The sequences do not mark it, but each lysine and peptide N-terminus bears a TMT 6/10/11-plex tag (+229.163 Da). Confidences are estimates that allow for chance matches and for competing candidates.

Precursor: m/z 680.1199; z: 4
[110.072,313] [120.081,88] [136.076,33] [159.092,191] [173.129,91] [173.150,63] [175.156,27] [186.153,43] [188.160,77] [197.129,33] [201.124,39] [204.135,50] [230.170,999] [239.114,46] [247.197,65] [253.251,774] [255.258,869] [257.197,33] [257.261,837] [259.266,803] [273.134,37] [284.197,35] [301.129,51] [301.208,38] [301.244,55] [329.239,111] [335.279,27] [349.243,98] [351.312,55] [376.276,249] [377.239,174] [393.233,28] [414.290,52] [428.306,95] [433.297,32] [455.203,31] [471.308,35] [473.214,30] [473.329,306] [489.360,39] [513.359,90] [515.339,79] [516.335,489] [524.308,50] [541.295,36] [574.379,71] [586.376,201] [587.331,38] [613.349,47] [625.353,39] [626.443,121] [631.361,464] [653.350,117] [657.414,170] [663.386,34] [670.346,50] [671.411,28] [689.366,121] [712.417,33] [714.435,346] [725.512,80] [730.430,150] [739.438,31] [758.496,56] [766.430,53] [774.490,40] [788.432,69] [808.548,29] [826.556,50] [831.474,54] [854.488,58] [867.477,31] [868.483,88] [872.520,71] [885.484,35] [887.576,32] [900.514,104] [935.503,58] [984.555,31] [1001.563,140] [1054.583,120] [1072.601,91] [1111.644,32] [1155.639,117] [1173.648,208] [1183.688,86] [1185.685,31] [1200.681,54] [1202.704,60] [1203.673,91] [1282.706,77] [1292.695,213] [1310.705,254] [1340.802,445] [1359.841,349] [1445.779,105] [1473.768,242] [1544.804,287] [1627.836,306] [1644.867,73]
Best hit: VVSAAGWTATHYATQLTVDGT(-h2o)K
Assignment confidence: fairly confident
Chemical formula: C117[13C]8H195N29[15N]2O36
Calculated monoisotopic mass: 2716.4590 Da
Precursor error: -3.1 ppm
Share of listed intensity explained: 46%
Bond coverage: 18 of 21
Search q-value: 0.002
Protein: Seed biotin-containing protein SBP65 (KIW84_057599, A0A9D4X1H4)
Residues: 389-410
Measured neutral mass: 2716.450 Da
Order taken from the database: T14-L16, G20-T21
Peak annotations:
y1: 376.276
y3: 516.335
y4: 631.361
y5: 730.430
y6: 831.474
y9^2: 587.331
b1: 329.239
b2: 428.306
b3: 515.339
b4: 586.376
b5: 657.414
b6: 714.435
b7: 900.514
b8: 1001.563
b9: 1072.601
b10: 1173.648
b11: 1310.705
b12: 1473.768
b13: 1544.804
y4-H2O: 613.349
y5-H2O: 712.417
b9-H2O: 1054.583
b10-H2O: 1155.639
b11-H2O: 1292.695
b14-H2O: 1627.836
a1: 301.244
a7: 872.520
a11: 1282.706
a12: 1445.779
internal ATHY: 473.214
imm. H: 110.072
imm. Y: 136.076
imm. W: 159.092
intact tag: 230.170

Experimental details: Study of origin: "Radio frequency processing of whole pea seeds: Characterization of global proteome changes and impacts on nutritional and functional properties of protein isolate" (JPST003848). Sample origin: Lathyrus oleraceus subsp. oleraceus. Experimental condition: material: seed protein isolate. Enzyme: trypsin. The experiment used Q Exactive as its mass spectrometer.